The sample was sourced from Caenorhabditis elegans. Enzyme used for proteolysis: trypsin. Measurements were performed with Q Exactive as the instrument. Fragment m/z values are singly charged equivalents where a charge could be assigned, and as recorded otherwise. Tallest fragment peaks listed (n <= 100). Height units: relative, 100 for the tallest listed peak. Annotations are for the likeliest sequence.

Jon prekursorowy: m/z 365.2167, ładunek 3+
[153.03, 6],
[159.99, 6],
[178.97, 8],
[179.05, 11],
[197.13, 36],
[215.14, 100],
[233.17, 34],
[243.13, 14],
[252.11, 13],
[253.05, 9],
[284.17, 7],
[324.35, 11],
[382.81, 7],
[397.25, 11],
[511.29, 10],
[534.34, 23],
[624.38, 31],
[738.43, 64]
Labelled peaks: 215.14: a_2+; 738.43: y_6+; 624.38: y_5+; 243.13: b_2+; 252.11: NH internal; 397.25: y_3+; 511.29: y_4+
ID: LEINLNHLK
Probability correct: 0.99
Elemental formula: C49H84N14O14
Explained intensity: 60%
Cleavages seen: 5 of 8
From protein: DNA replication licensing factor mcm-5 (mcm-5, Q21902)
Residues: 70-78
Order not shown by the fragments: L1-E2, H7-K9